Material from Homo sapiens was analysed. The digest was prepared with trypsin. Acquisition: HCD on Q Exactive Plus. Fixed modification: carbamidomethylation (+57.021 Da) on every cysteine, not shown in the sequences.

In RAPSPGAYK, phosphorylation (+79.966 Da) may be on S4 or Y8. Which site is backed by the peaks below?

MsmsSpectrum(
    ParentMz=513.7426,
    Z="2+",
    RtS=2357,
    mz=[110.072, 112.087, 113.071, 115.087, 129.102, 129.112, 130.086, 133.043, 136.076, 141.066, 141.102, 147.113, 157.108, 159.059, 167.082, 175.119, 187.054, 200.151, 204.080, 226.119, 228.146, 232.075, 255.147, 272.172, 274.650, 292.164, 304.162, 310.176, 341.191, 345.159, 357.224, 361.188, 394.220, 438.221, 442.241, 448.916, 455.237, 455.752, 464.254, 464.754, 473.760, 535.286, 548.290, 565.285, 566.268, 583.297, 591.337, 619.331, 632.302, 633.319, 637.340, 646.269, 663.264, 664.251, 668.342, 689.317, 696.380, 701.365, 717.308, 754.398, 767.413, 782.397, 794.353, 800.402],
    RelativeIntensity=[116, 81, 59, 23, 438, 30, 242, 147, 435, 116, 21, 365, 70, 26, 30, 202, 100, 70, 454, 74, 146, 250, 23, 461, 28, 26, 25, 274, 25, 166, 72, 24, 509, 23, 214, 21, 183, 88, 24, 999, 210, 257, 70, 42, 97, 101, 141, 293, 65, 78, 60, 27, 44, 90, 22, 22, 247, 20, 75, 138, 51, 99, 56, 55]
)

y2 at 310.176, y5 at 535.286 and b7 at 717.308 will fit S4 but will not fit Y8. The location is S4: RAPS[+79.9663]PGAYK.

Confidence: almost certain, 99%
Peak assignments:
mz,ion
464.754,precursor-98^2+
394.220,b4-98
129.102,y1-18
136.076,imm(Y)
147.113,y1
619.331,b7-98
310.176,y2
535.286,y5
130.086,y1-17
228.146,b2
782.397,b8-98
112.087,imm(R-17)
717.308,b7
226.119,int PGA
548.290,b6-98
200.151,a2
129.112,a1
274.650,b6-98^2+
646.269,b6
292.164,y2-18
689.317,a7
701.365,y7-98